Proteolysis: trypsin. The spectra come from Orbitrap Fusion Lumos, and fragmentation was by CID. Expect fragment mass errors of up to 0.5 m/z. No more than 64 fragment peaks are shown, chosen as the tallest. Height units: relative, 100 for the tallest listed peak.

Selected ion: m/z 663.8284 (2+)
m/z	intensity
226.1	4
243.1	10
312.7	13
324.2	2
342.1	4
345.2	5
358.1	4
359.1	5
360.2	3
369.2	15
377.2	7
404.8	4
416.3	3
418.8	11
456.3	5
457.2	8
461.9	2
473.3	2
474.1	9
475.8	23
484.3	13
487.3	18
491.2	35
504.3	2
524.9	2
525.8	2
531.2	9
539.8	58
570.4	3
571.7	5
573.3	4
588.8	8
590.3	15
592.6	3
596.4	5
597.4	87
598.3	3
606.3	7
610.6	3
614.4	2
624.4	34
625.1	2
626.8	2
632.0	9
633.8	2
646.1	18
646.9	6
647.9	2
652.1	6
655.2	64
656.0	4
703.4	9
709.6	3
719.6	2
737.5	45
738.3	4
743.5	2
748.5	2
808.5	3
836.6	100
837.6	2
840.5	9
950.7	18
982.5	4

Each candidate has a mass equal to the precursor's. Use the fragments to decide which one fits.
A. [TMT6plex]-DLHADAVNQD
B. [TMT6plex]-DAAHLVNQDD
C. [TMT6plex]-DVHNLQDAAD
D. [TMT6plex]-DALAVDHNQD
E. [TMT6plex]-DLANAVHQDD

Candidate B, [TMT6plex]-DAAHLVNQDD.

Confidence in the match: confident
What each peak is: 345.2 (b1); 359.1 (y3-18); 369.2 (b5(2+)); 377.2 (y3); 416.3 (b2); 418.8 (b6(2+)); 456.3 (y8(2+)); 473.3 (y4-18); 474.1 (y4-17); 475.8 (b7(2+)); 487.3 (b3); 491.2 (y4); 539.8 (b8(2+)); 573.3 (y5-17); 590.3 (y5); 596.4 (a4); 597.4 (b9(2+)); 606.3 (b4-18); 624.4 (b4); 655.2 (precursor-18(2+)); 703.4 (y6); 737.5 (b5); 738.3 (b5 M+1); 836.6 (b6); 837.6 (b6 M+1); 840.5 (y7); 950.7 (b7); 982.5 (y9)